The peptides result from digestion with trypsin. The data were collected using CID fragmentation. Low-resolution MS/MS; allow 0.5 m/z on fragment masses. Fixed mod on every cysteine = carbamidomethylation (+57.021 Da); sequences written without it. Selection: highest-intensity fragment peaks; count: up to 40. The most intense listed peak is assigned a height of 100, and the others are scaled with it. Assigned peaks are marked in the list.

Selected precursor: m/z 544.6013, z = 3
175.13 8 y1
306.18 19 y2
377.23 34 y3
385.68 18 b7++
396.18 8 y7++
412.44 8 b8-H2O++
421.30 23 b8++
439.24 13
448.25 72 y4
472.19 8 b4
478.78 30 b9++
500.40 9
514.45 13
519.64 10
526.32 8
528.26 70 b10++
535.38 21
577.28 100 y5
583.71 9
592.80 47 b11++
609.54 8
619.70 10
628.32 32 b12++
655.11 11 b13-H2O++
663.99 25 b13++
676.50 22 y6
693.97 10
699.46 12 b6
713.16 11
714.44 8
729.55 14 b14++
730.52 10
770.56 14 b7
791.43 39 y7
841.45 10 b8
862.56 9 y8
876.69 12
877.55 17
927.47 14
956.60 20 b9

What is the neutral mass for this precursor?
Applying (m/z − 1.00728) × 3 yields 1630.782 Da.

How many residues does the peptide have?
15 residues in total.

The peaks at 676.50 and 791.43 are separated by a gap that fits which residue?
The residue matching the gap of 114.93 is aspartate (D), residue mass 115.03.

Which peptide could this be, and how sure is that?
KMPDLNAADVEAAMR
Est. probability: 0.99
Other possibilities: none in contention

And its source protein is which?
Large ribosomal subunit protein uL11 (rplK, Q06796), residues 112 to 126.